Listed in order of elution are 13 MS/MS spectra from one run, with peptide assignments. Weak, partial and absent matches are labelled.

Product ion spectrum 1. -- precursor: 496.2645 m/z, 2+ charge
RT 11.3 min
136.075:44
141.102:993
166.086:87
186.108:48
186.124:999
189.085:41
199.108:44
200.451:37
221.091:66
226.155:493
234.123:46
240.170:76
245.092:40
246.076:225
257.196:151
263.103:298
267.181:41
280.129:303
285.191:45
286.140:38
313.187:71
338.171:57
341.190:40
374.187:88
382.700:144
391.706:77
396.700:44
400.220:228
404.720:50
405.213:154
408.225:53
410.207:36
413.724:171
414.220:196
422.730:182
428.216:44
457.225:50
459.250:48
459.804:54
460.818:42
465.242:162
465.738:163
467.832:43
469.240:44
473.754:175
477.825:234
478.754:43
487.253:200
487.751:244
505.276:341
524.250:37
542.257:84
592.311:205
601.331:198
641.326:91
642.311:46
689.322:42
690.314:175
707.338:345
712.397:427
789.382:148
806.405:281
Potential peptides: {"[Carbamidomethyl]-KVDSPKNF": "more likely than not", "K[Carbamidomethyl]VDSPKNF": "less likely"}
Too few site-determining ions to place the modification firmly.
Marked peaks (best match):
mz,ion
186.124,b1
226.155,int(PK)
712.397,b6
707.338,y6
505.276,y4
280.129,y2
263.103,y2-NH3
806.405,y7
487.751,p-NH3²⁺
400.220,b3
592.311,y5
487.253,b4
690.314,y6-NH3
413.724,b7²⁺
405.213,b7-NH3²⁺
257.196,a2
789.382,y7-NH3
166.086,y1
313.187,int(SPK)
408.225,y3
404.720,b7-H2O²⁺
285.191,b2
469.240,b4-H2O
428.216,int(DSPK)
689.322,y6-H2O
267.181,b2-H2O

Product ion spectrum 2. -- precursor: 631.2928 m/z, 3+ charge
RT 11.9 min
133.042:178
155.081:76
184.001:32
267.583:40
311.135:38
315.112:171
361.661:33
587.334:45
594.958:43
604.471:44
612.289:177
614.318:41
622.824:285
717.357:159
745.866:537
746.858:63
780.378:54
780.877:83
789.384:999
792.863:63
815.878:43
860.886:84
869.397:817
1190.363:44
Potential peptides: {"GPC[Carbamidomethyl]SGSC[Carbamidomethyl]GQGRTIRHVY": "highly likely"}
Precursor mass error: -0.6 ppm
Order taken from the database: S6-Y17
Marked peaks:
mz,ion
789.384,y14²⁺
869.397,y15²⁺
745.866,y13²⁺
133.042,imm. C(cam)
612.289,y16³⁺
315.112,b3
717.357,y12²⁺
860.886,y15-NH3²⁺
780.877,y14-NH3²⁺
155.081,b2
780.378,y14-H2O²⁺

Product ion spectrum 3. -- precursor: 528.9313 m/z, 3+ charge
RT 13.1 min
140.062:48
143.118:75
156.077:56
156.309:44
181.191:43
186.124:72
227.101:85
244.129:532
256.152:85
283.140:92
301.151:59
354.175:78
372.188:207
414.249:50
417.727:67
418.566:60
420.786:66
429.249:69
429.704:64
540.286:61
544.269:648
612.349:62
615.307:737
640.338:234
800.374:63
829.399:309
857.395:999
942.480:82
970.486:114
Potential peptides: {"VVSNSGAIC[Carbamidomethyl]MVSFTL": "about even"}
Marked peaks:
mz,ion
857.395,y7
615.307,b7
544.269,b6
970.486,y8
283.140,int(VSN-H2O)
301.151,int(VSN)

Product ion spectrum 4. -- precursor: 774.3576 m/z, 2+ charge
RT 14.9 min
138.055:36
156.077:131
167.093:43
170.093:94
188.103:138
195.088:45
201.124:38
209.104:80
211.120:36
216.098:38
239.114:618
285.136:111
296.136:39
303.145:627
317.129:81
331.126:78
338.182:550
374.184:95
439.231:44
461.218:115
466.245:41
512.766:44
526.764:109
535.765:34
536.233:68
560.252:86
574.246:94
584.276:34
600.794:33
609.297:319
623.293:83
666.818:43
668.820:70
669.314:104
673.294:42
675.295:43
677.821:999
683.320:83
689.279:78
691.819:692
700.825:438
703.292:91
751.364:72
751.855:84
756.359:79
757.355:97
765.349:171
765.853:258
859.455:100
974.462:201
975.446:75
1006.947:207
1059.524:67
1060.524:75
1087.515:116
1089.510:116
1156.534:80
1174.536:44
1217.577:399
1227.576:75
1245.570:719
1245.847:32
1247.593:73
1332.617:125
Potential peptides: {"[Carbamidomethyl]-SADKDDREISAHF": "about even"}
Marked peaks:
mz,ion
1245.570,b11
691.819,b12²⁺
303.145,y2
1217.577,y10
609.297,y10²⁺
765.853,p-NH3²⁺
974.462,y8
765.349,p-H2O²⁺
188.103,a2
1332.617,y11
1087.515,b9
1089.510,y9
461.218,y4
285.136,y2-H2O
859.455,y7
374.184,y3
574.246,b5
623.293,b11²⁺
1156.534,b10-H2O
209.104,int(AH)
331.126,b3
689.279,b6
1227.576,b11-H2O
1174.536,b10
666.818,y11²⁺
296.136,int(SAH)
216.098,b2
201.124,int(IS)
600.794,y10-NH3²⁺

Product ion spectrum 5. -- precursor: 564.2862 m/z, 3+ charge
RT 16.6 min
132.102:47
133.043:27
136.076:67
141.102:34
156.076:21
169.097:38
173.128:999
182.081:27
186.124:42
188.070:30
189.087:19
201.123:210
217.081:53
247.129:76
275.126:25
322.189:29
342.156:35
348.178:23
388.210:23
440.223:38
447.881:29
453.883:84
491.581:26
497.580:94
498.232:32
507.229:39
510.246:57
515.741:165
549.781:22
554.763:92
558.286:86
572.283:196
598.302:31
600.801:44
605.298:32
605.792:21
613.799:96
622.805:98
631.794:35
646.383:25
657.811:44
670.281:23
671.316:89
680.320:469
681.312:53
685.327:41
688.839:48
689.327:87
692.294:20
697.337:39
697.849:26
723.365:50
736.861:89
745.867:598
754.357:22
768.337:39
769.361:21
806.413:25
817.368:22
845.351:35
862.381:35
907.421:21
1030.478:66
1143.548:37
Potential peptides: {"TVPARDGTSC[Carbamidomethyl]K[Carbamidomethyl]LTDL": "more likely than not"}
Marked peaks:
mz,ion
173.128,a2
745.867,y13²⁺
201.123,b2
497.580,y13³⁺
736.861,y13-H2O²⁺
558.286,p-H2O³⁺
247.129,y2
217.081,int(TD)
688.839,y12-NH3²⁺
132.102,y1
697.337,y12²⁺
169.097,int(PA)
440.223,int(PARD)
141.102,int(PA-CO)
133.043,imm. C(cam)
806.413,y6
646.383,y5
348.178,y3
189.087,int(TS)

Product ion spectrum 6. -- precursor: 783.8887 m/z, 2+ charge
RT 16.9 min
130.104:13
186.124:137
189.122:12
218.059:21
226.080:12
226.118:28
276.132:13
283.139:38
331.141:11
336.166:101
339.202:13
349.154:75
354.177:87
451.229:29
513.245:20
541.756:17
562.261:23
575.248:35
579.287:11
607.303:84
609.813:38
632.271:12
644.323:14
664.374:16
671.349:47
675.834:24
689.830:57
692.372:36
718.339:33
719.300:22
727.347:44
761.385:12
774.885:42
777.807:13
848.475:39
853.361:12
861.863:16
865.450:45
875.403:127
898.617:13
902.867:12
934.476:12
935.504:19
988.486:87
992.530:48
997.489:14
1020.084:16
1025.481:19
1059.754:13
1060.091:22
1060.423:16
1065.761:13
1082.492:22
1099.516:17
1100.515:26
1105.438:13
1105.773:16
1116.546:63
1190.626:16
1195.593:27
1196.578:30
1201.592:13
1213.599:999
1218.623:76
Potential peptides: {"AN[Ammonia-loss]GKPQIRSGPEC[Carbamidomethyl]GL": "more likely than not"}
Marked peaks:
mz,ion
1213.599,y11
186.124,int(GK)
875.403,y8
336.166,b4-H2O
354.177,b4
988.486,y9
607.303,y11²⁺
1218.623,b12
349.154,y3
1116.546,y10
689.830,b13²⁺
992.530,b10
671.349,y12²⁺
774.885,p-H2O²⁺
848.475,b8
609.813,b12²⁺
283.139,int(N[Ammonia-loss]GK)
692.372,b7
575.248,y5
718.339,b14²⁺
1196.578,y11-NH3
451.229,b5
226.118,int(PQ)
1195.593,y11-H2O
562.261,b6-NH3
719.300,y7
218.059,int(C[Carbamidomethyl]G)
935.504,b9
1099.516,y10-NH3
1190.626,a12
664.374,a7
339.202,int(PQI)
1201.592,b12-NH3
189.122,y2
632.271,y6
226.080,b3
579.287,b6
331.141,y3-H2O

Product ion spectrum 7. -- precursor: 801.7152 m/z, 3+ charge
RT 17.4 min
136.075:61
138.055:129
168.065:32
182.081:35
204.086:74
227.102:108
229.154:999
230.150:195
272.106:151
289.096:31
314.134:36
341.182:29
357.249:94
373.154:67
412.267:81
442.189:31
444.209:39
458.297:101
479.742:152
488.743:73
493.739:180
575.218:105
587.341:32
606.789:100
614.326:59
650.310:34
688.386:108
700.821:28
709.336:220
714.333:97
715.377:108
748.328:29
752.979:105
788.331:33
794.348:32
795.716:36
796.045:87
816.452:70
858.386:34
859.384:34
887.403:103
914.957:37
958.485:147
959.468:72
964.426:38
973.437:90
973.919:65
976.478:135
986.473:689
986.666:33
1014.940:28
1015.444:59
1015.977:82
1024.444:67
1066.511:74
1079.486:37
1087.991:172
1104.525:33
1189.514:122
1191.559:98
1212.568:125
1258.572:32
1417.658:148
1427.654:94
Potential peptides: {"C[Pyro-carbamidomethyl]KTSDGRVVPESQC[Carbamidomethyl]QTETKPL": "more likely than not"}
Marked peaks:
mz,ion
229.154,y2
986.473,b9
709.336,y12²⁺
230.150,int(KT)
493.739,b9²⁺
1087.991,b19²⁺
479.742,y8-H2O²⁺
272.106,b2
1417.658,y12
976.478,y8
1212.568,b11
688.386,y6
227.102,int(PE)
575.218,b5
887.403,b8
458.297,y4
606.789,b11²⁺
1191.559,y10
714.333,b13²⁺
1427.654,b13
357.249,y3
796.045,p-NH3³⁺
412.267,int(GRVV)
1066.511,y19²⁺
488.743,y8²⁺
816.452,y7
373.154,b3
1015.444,b18-NH3²⁺
444.209,b8²⁺
964.426,b17-H2O²⁺
914.957,y16²⁺
1079.486,b19-NH3²⁺
795.716,p-H2O³⁺
314.134,int(PES)
858.386,b15²⁺
650.310,b12²⁺
788.331,b7
1104.525,y9
794.348,b14²⁺
587.341,y5
289.096,int(QC[Carbamidomethyl])
1014.940,b18-H2O²⁺
700.821,y12-NH3²⁺

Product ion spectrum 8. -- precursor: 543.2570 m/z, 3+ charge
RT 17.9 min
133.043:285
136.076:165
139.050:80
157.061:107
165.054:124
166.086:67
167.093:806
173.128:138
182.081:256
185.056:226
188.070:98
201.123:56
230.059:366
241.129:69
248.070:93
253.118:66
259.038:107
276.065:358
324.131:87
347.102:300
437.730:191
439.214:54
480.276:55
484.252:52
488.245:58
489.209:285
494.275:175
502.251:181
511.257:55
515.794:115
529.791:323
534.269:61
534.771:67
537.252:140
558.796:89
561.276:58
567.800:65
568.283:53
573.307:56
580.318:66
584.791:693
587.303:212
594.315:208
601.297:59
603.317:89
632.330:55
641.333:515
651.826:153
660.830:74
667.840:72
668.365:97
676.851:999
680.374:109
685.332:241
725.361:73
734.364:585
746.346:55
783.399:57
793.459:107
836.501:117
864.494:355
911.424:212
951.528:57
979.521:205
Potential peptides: {"C[Carbamidomethyl]DALTRPEPVH[Carbamidomethyl]EF": "about even", "C[Carbamidomethyl]DALTRPEPVHE[Carbamidomethyl]F": "less likely"}
Too few site-determining ions to place the modification firmly.
Marked peaks (best match):
mz,ion
676.851,y11²⁺
584.791,y9²⁺
734.364,y12²⁺
641.333,y10²⁺
276.065,b2
347.102,b3
133.043,a1
489.209,y3
685.332,y5
911.424,y7
537.252,p-H2O³⁺
248.070,a2
324.131,int(H[Carbamidomethyl]E)
725.361,y12-H2O²⁺
667.840,y11-H2O²⁺
166.086,y1
534.771,y8²⁺ M+1
534.269,y8²⁺
561.276,b10-H2O²⁺
632.330,y10-H2O²⁺
746.346,int(PEPVH[Carbamidomethyl]E)
484.252,int(TRPE)

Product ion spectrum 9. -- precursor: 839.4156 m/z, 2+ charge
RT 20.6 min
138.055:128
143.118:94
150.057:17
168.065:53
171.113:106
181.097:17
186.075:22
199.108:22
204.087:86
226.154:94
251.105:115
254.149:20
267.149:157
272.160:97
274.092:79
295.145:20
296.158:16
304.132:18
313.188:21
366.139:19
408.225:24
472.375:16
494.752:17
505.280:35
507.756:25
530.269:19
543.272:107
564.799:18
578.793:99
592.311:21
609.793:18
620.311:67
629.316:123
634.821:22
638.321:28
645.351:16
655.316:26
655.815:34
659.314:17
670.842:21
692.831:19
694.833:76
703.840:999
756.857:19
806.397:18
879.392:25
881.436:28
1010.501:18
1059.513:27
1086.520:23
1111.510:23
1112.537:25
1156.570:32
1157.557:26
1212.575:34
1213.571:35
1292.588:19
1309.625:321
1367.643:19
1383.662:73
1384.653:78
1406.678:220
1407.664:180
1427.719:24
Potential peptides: {"GLTPPTTERFGQAATM": "almost certain"}
Precursor mass error: -1.5 ppm
Order taken from the database: G1-L2, T7-E8, R9-A14
Marked peaks:
mz,ion
703.840,y13²⁺
1309.625,y12
1406.678,y13
251.105,y2
171.113,b2
272.160,b3
143.118,a2
694.833,y13-H2O²⁺
1213.571,y11 M+1
1212.575,y11
655.815,y12²⁺ M+1
881.436,y8
655.316,y12²⁺
1427.719,b14
1111.510,y10
199.108,int(TP)
634.821,b12-NH3²⁺
254.149,b3-H2O
1292.588,y12-NH3
304.132,y3-H2O
150.057,y1
181.097,int(TP-H2O)

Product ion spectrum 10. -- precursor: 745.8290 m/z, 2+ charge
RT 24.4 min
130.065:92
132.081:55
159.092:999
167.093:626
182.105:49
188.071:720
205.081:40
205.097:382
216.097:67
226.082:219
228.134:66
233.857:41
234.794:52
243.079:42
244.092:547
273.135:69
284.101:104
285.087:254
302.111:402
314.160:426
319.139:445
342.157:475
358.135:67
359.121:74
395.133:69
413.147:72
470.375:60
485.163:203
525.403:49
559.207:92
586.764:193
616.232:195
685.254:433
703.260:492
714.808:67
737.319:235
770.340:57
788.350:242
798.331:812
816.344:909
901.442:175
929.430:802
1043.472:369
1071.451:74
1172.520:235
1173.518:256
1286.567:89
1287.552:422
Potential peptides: {"[Carbamidomethyl]-HFC[Carbamidomethyl]GGSLINENW": "about even", "H[Carbamidomethyl]FC[Carbamidomethyl]GGSLINENW": "less likely"}
Too few site-determining ions to place the modification firmly.
Marked peaks (best match):
mz,ion
159.092,imm. W
816.344,b7
798.331,b7-H2O
929.430,b8
167.093,a1
244.092,int(NE)
703.260,b6
342.157,b2
319.139,y2
685.254,b6-H2O
314.160,a2
302.111,y2-NH3
205.097,y1
1043.472,b9
1173.518,b10 M+1
788.350,a7
737.319,p-NH3²⁺
1172.520,b10
226.082,int(NE-H2O)
616.232,b5
586.764,b10²⁺
559.207,b4
1286.567,b11
216.097,int(NE-CO)
358.135,int(NEN)
228.134,int(IN)

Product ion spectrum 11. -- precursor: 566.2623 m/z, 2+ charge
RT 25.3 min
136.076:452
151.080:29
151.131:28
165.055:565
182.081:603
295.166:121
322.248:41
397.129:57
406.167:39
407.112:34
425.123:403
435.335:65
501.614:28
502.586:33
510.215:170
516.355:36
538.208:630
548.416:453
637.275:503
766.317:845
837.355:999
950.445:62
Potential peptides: {"C[Pyro-carbamidomethyl]GSHLVEALY": "more likely than not"}
Marked peaks:
mz,ion
837.355,b8
766.317,b7
538.208,b5
182.081,y1
637.275,b6
136.076,imm. Y
425.123,b4
510.215,a5
295.166,y2
950.445,b9
397.129,a4
407.112,b4-H2O

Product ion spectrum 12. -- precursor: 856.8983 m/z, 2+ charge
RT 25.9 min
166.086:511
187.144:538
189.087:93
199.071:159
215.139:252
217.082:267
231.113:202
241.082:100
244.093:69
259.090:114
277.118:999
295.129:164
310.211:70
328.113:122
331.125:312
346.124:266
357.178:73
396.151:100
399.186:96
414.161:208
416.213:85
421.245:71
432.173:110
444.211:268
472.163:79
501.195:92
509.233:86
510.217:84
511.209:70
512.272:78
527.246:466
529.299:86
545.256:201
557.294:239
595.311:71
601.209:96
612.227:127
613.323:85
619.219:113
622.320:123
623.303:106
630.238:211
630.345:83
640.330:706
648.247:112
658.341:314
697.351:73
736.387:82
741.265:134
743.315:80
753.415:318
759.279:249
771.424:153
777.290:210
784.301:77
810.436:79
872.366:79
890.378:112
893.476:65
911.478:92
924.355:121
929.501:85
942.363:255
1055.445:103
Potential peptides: {"TISDQLLGTGSESEEF": "almost certain"}
Precursor mass error: +1.9 ppm
Order taken from the database: T1-I2, S3-Q5, G8-T9, G10-E12, S13-E14
Marked peaks:
mz,ion
277.118,y2-H2O
640.330,b6-H2O
187.144,a2
166.086,y1
527.246,b5-H2O
753.415,b7-H2O
658.341,b6
331.125,int(SDQ)
444.211,int(ISDQ)
217.082,int(SE)
346.124,int(ESE)
942.363,y9
215.139,b2
545.256,b5
295.129,y2
199.071,int(SE-H2O)
771.424,b7
328.113,int(ESE-H2O)
924.355,y9-H2O
1055.445,y10
399.186,b4-H2O
189.087,int(SE-CO)
911.478,b9-H2O
929.501,b9
630.345,a6
810.436,b8-H2O
784.301,y7
357.178,int(DQL)
511.209,y4
244.093,int(DQ)

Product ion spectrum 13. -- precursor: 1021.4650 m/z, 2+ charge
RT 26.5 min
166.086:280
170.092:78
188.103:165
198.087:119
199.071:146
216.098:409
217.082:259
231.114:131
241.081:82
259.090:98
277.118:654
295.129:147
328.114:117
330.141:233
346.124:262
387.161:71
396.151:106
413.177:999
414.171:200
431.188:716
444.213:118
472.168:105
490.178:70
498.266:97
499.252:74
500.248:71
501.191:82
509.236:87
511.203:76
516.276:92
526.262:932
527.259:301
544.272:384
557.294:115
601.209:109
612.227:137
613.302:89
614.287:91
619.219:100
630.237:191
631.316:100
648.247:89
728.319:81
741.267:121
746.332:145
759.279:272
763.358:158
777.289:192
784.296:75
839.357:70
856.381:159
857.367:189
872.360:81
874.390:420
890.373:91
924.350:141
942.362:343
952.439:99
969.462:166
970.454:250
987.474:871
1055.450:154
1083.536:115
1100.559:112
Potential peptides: {"[Carbamidomethyl]-SANTISDQLLGTGSESEEF": "more likely than not"}
Marked peaks:
mz,ion
413.177,b4-H2O
526.262,b5-H2O
987.474,b9
431.188,b4
277.118,y2-H2O
874.390,b8
216.098,b2
544.272,b5
942.362,y9
166.086,y1
346.124,int(ESE)
217.082,int(SE)
970.454,b9-NH3
330.141,b3
857.367,b8-NH3
969.462,b9-H2O
188.103,a2
856.381,b8-H2O
1055.450,y10
295.129,y2
199.071,int(SE-H2O)
746.332,b7
924.350,y9-H2O
198.087,b2-H2O
328.114,int(ESE-H2O)
1083.536,b10-NH3
1100.559,b10
259.090,int(EE)
516.276,a5
241.081,int(EE-H2O)
728.319,b7-H2O
511.203,y4
784.296,y7

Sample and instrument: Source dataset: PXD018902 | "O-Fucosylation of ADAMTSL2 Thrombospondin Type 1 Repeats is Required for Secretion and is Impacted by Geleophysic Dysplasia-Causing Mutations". This sample is of Mus musculus origin. Ni-NTA-purified ADAMTSL2-Myc-6xHis denatured in urea, reduced with TCEP, alkylated with iodoacetamide, digested with trypsin or chymotrypsin, ZipTip desalted; nano-LC C18 30 min gradient, Q Exactive positive mode, top-10 HCD data-dependent MS/MS. The sample: strain: HEK293T (expression host); material: purified recombinant ADAMTSL2-Myc-6xHis protein. Digestion was done with chymotrypsin. The instrument was Q Exactive, and the fragmentation method was HCD.